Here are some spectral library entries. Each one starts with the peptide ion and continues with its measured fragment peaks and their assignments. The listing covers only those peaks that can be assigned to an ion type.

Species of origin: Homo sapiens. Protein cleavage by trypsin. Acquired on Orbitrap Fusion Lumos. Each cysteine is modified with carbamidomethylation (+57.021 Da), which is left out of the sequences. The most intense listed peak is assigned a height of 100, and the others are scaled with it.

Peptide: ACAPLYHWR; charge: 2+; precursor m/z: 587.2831
110.071 2 "H immonium"
133.043 1 "C(cam) immonium"
136.075 1 "Y immonium"
141.102 2 "int(AP-CO)"
169.097 2 "int(AP)"
175.119 7 "y1"
183.149 7 "int(PL-CO)"
204.080 12 "a2"
211.144 5 "int(PL)"
232.075 35 "b2"
282.180 2 "int(APL)"
303.112 9 "b3"
331.165 1 "y4++"
344.171 1 "y2-NH3"
361.198 10 "y2"
374.207 2 "int(PLY)"
387.707 2 "y5++"
436.232 36 "y6++"
442.210 1 "int(CAPL)"
471.751 9 "y7++"
481.232 2 "y3-NH3"
498.257 13 "y3"
511.265 2 "int(PLYH)"
543.250 1 "y8-NH3++"
551.767 2 "y8++"
644.297 2 "y4-NH3"
661.320 24 "y4"
697.344 2 "int(PLYHW)"
774.403 13 "y5"
854.430 6 "y6-NH3"
871.455 100 "y6"
925.465 3 "y7-NH3"
942.492 47 "y7"
1102.525 2 "y8"
Probability: 0.99

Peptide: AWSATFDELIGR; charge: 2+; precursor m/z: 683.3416
120.080 13 "F immonium"
159.091 17 "W immonium"
175.118 10 "y1"
230.129 20 "a2"
232.139 13 "y2"
258.122 23 "b2"
327.146 7 "b3-H2O"
345.155 8 "b3"
345.224 6 "y3"
458.305 6 "y4"
545.780 10 "y10-H2O++"
587.350 21 "y5"
702.374 20 "y6"
849.445 32 "y7"
950.495 40 "y8"
1021.525 27 "y9"
1090.540 8 "y10-H2O"
1108.561 100 "y10"
Probability: 0.99